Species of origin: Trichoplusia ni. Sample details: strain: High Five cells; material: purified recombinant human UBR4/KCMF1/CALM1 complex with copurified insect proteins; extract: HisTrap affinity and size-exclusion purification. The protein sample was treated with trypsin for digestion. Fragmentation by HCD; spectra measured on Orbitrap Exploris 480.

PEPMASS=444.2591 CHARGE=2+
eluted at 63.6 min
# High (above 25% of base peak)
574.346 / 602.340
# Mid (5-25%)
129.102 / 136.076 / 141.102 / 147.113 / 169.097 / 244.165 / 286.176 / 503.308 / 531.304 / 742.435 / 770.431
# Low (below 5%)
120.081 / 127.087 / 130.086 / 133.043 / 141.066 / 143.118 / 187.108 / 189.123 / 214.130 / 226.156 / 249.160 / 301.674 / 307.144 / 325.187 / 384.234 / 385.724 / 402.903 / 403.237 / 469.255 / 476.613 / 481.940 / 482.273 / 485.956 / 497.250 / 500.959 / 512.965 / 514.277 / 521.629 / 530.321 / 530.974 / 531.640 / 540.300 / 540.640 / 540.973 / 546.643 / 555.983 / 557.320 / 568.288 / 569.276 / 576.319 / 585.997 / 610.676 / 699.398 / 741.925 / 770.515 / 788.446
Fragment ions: y2 189.12; y3 286.18; b1 214.13; b3 384.23; b4 531.30; b5 602.34; b5++ 301.67; b6 699.40; b7 770.43; b4-NH3 514.28; a4 503.31; a5 574.35; a7 742.44; int(AP-CO) 141.10; int(AP) 169.10; F immonium 120.08
Likeliest peptide: (+57.02)-RIGFAPAV
Match confidence: 85%
Alternative assignments: other, 15%
Error: +1.3 ppm
Share of listed intensity explained: 73%
Bond coverage: 6 of 7
Source protein: Lysosomal aspartic protease (LOC113500335, A0A7E5W890)
Location: 377-384
Observed mass: 886.504 Da